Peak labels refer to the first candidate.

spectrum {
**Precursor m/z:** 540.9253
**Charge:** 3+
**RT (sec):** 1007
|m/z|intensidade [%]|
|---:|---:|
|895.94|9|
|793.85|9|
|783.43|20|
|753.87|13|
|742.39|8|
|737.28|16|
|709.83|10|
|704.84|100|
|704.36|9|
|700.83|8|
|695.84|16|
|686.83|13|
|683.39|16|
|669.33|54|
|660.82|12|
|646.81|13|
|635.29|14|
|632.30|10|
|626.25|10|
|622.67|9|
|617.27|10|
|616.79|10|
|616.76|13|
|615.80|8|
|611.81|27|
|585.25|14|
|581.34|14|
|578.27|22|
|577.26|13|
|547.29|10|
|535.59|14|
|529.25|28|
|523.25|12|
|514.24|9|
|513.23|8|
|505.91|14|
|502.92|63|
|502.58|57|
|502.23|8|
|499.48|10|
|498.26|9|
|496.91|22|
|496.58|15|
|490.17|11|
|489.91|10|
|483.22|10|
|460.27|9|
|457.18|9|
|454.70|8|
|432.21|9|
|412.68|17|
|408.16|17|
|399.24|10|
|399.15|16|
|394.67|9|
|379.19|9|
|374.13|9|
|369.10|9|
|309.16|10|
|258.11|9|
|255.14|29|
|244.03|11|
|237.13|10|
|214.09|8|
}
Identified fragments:
255.14 → y(2) +HV
581.34 → y(5) +QVV
783.43 → y(7) +TT
611.81 → y(11)²⁺
669.33 → y(12)²⁺ +D
704.84 → y(13)²⁺ +A
502.58 → y(14)³⁺ +P
399.15 → b(4)
737.28 → b(7) +NSH
237.13 → y(2)-H2O
660.82 → y(12)-NH3²⁺
695.84 → y(13)-H2O²⁺
432.21 → int TTTQ
502.92 → y(14)³⁺ M+1
Best match: DPADNSHTTTQVVHV
Posterior probability: 0.99
Runners-up: -
Modifications: none
Chemical formula: C67H105N21O26
Calculated mass: 1619.7540 Da
Intensity explained: 44%
From protein: Late embryogenesis abundant protein At3g53040-like (LOC101494467, A0A1S2Y0W2)
Neutral mass: 1619.754 Da
Order not fixed by the main ion series: N5-H7, Q11-V13, H14-V15

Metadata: The peptides were measured on timsTOF Pro.